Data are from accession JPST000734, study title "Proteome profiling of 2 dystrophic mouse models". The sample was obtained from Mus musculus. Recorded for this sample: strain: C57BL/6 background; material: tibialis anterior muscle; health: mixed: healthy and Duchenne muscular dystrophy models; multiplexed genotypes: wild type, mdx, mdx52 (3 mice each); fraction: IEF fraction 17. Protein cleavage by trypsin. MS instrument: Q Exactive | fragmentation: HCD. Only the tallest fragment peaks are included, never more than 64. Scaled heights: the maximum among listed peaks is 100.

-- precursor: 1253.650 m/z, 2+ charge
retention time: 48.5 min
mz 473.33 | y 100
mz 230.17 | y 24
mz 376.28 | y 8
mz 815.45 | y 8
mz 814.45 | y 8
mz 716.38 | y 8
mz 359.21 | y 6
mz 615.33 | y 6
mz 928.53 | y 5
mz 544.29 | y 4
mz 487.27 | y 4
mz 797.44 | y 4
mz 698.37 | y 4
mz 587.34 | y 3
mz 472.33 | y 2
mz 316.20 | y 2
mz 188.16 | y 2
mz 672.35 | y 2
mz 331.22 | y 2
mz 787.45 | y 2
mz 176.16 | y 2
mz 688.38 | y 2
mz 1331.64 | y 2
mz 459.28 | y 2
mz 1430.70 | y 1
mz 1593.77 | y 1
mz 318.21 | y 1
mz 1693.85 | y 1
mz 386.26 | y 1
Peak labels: 230.17 is tag ion | 331.22 is a1 | 359.21 is b1 | 376.28 is y1 | 459.28 is a2 | 473.33 is y2 | 487.27 is b2 | 544.29 is b3 | 587.34 is a4 | 615.33 is b4 | 672.35 is y10-H2O^2 | 688.38 is a5 | 698.37 is b5-H2O | 716.38 is b5 | 787.45 is a6 | 797.44 is b6-H2O | 814.45 is y5 | 815.45 is b6 | 928.53 is b7 | 1331.64 is b11 | 1430.70 is b12 | 1593.77 is b13
Peptide: (+229.16)-EQGATVLC(+57.02)GGEVYVPEDPK(+229.16)
Reliability: 99%
Modified residues: a TMT 6/10/11-plex tag on the N-terminus, carbamidomethylation on C8 and a TMT 6/10/11-plex tag on K19; Calculated mass: 2505.2827 Da; Intensity explained: 94%; Species: Mus musculus; Observed mass: 2505.285 Da; Residues whose order the peaks leave open: C8-E11, P15-D17